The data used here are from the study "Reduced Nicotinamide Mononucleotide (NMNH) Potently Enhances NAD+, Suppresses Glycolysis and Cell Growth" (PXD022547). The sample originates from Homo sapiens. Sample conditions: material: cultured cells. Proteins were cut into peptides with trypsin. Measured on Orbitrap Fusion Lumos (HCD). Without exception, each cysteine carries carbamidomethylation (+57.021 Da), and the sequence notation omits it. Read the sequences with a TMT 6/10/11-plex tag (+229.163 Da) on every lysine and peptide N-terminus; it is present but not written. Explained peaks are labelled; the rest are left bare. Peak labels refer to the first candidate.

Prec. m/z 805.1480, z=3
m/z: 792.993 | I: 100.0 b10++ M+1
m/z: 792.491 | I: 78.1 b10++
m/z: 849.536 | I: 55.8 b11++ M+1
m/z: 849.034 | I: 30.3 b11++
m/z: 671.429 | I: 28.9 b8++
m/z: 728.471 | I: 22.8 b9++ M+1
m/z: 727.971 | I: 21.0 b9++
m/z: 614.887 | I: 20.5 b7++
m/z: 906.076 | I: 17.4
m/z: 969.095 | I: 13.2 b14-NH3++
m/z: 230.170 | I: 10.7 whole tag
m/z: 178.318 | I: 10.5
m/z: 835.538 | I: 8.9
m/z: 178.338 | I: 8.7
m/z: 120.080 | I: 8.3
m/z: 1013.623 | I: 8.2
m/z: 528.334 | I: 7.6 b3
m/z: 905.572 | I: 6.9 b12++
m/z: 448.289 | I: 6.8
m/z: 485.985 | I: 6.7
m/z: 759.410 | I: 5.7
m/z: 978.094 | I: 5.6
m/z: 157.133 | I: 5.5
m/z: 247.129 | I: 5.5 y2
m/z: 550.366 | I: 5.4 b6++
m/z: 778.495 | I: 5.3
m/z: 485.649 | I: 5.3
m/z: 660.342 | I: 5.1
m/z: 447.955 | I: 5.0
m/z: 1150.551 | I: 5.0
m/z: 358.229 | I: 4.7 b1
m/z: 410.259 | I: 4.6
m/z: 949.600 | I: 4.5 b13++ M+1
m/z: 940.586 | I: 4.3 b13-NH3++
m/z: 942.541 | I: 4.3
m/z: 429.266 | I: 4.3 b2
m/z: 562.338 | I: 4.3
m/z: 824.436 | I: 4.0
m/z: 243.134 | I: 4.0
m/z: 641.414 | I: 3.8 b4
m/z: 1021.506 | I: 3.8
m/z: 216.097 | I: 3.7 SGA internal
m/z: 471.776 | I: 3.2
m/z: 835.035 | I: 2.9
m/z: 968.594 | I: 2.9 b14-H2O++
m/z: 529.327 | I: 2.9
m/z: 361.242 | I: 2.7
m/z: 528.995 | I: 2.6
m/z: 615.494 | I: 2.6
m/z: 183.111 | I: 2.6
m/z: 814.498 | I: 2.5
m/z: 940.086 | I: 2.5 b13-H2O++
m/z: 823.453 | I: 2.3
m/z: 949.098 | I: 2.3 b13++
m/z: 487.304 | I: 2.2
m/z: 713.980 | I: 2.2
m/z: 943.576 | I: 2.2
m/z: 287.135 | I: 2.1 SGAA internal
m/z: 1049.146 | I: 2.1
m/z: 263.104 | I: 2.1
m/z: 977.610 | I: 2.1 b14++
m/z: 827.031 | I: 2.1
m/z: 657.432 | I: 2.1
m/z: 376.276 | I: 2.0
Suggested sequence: QAVITKELIEIISGAAALD
Confidence: 0.99
Mods: only the fixed ones | Molecular formula: C103[13C]8H191N23[15N]2O33 | Monoisotopic mass: 2412.4245 Da | Error: -1.0 ppm | Cleavages seen: 14 of 18 | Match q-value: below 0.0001 | Source protein: ATP synthase F(1) complex subunit gamma, mitochondrial (ATP5F1C, P36542) | Protein positions: 280-298 | Protein's organism: Homo sapiens | Residues the ladder does not order: T5-K6, L18-D19